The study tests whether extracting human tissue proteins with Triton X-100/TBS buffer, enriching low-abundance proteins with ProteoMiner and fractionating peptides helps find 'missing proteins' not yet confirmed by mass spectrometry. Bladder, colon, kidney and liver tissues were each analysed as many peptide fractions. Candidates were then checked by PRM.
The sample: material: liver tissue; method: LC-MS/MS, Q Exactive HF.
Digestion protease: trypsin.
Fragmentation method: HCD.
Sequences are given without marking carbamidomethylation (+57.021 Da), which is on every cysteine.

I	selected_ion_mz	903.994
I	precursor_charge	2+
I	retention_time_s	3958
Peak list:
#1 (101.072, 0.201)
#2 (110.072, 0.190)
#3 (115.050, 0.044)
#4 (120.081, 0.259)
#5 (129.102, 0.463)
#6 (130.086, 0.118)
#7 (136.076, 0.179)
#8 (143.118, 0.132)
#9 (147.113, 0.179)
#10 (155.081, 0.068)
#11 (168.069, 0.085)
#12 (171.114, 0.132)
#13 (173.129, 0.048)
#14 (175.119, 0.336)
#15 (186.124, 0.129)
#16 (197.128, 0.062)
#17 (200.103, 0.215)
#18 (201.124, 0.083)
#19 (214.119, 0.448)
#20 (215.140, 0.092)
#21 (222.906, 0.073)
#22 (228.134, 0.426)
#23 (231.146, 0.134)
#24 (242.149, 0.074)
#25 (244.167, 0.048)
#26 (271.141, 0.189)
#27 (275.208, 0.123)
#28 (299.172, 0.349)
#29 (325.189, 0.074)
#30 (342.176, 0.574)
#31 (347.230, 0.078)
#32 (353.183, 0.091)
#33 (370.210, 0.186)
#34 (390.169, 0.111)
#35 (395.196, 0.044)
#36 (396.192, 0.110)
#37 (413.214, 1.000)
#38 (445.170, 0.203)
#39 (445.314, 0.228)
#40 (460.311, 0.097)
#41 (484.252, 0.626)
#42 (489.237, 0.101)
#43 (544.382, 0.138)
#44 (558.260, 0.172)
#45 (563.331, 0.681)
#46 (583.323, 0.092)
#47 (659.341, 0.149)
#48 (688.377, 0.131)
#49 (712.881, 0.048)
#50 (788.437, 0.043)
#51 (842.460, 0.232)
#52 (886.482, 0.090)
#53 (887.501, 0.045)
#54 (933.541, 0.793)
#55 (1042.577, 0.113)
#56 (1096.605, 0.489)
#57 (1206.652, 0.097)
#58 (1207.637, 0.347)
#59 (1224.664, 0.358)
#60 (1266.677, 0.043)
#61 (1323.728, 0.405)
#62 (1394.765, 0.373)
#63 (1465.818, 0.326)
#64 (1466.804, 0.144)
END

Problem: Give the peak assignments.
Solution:
147.113,y1 +K
275.208,y2 +K
445.314,y4 +GI
544.382,y5 +V
933.541,y8 +PYE
1096.605,y9 +Y
1224.664,y10 +Q
1323.728,y11 +V
1394.765,y12 +A
1465.818,y13 +A
115.050,b1 +(carb)-A
214.119,b2 +V
342.176,b3 +Q
413.214,b4 +A
484.252,b5 +A
583.323,b6 +V
129.102,y1-18
130.086,y1-17
1206.652,y10-18
1207.637,y10-17
788.437,y14-18^2
396.192,b4-17
186.124,a2
143.118,int(AV-28)
171.114,int(AV)
200.103,int(QA)
228.134,int(VQ)
242.149,int(AAV)
271.141,int(QAA)
299.172,int(VQA)
370.210,int(VQAA)
390.169,int(PYE)
489.237,int(PYEV)
659.341,int(PYEVGI)
101.072,immonium Q
136.076,immonium Y

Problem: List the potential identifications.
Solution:
  (carb)-AVQAAVQYPYEVGIKK - 0.99

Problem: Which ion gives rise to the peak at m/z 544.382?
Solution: The peak at m/z 544.382 is assigned to y5, which represents the last 5 residues (VGIKK), charge 1+.

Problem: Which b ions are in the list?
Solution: b1, b2, b3, b4, b5 and b6.

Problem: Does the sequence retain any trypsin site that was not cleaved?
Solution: Yes: after K15 (1 in all).

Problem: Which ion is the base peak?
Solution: Ion b4 is the peak at m/z 413.214: the first 4 residues (AVQA), charge 1+.